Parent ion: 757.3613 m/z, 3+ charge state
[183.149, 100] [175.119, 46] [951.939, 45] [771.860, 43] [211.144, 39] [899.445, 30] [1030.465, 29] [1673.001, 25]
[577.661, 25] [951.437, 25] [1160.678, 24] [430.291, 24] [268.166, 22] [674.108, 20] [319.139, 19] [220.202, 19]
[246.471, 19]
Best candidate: PLGTPFDNEFYNGLC(+57.02)DRVR [90%]
PTMs: carbamidomethylation on C15
Chemical formula: C100H148N28O31S
Calculated monoisotopic mass: 2269.0586 Da
Precursor mass error: +1.5 ppm
Intensity explained: 67%
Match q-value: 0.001
Order taken from the database: P1-L2, P5-D7, N8-D16, R17-V18
Interpreted peaks: 183.15 a2+, 175.12 y1+, 951.94 y15++ iso1, 771.86 y12++, 211.14 b2+, 1030.47 y17++, 951.44 y15++, 430.29 y3+, 268.17 b3+

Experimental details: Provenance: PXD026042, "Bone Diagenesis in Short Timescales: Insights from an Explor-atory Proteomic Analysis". The specimen is from Rattus rattus. The sample: material: limb bone; extract: acid-insoluble guanidine hydrochloride extract. Digestion enzyme: trypsin. Spectrometer: Q Exactive HF.